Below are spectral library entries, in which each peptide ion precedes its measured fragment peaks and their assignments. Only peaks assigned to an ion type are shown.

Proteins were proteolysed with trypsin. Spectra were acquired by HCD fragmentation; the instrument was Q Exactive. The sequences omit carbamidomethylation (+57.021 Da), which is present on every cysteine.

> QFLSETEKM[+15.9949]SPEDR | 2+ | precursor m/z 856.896
[848.385, 1000] p-NH3 2+
[248.140, 930] a2
[175.119, 892] y1
[276.135, 683] b2
[603.274, 450] y5
[516.242, 442] y4
[290.146, 437] y2
[389.219, 426] b3
[847.890, 417] p-H2O 2+
[1260.573, 378] y11-CH4SO
[824.896, 364] p-CH4SO 2+
[258.124, 337] b2-H2O
[686.310, 328] y6-CH4SO
[1324.572, 315] y11
[1044.495, 265] y9-CH4SO
[814.406, 255] y7-CH4SO
[1108.496, 254] y9
[120.081, 231] immonium F
[372.191, 213] b3-NH3
[750.310, 212] y6
[878.405, 207] y7
[1373.660, 184] y12-CH4SO
[371.208, 176] b3-H2O
[719.331, 174] y12 2+
[943.447, 154] y8-CH4SO
[459.224, 149] b4-NH3
[1437.654, 149] y12
[662.786, 137] y11 2+
[1007.453, 118] y8
[1237.533, 115] y10
[1173.544, 115] y10-CH4SO
[217.082, 114] int. SE
[793.363, 104] y13 2+ iso1
[101.072, 101] a1
[587.281, 100] b5-H2O
[183.113, 100] int. LS-H2O
[199.072, 100] int. SE-H2O
[259.105, 94] b2-NH3
[792.864, 91] y13 2+
[630.793, 88] y11-CH4SO 2+
[300.119, 76] int. SET-H2O
[458.240, 72] b4-H2O
[201.123, 65] int. LS
[318.130, 65] int. SET
[554.752, 65] y9 2+
[499.215, 64] y4-NH3
[173.129, 64] int. LS-CO
Confidence: secure, 99%

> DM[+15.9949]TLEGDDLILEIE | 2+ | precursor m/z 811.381
[261.145, 1000] y2
[243.134, 758] y2-H2O
[148.061, 689] y1
[215.139, 459] int. TL
[1006.408, 313] b9
[263.070, 273] b2
[102.055, 244] immonium E
[346.107, 230] b3-H2O
[893.317, 229] b8
[988.398, 227] b9-H2O
[364.118, 227] b3
[1119.491, 206] b10
[459.192, 193] b4-H2O
[197.129, 165] int. TL-H2O
[130.050, 153] y1-H2O
[356.219, 147] int. ILE
[477.204, 128] b4
[227.176, 127] int. LI
[1101.484, 121] b10-H2O
[606.247, 117] b5
[875.306, 95] b8-H2O
[201.123, 79] int. DL-CO
[503.271, 74] y4
[199.181, 70] int. LI-CO
[229.119, 70] int. DL
[401.165, 63] int. GDDL
[588.234, 62] b5-H2O
[978.404, 62] a9
[778.294, 58] b7
[300.118, 53] b3-CH4SO
[288.083, 31] int. GDD
[390.186, 31] y3
[199.072, 25] b2-CH4SO
[372.174, 25] y3-H2O
Confidence: secure, 99%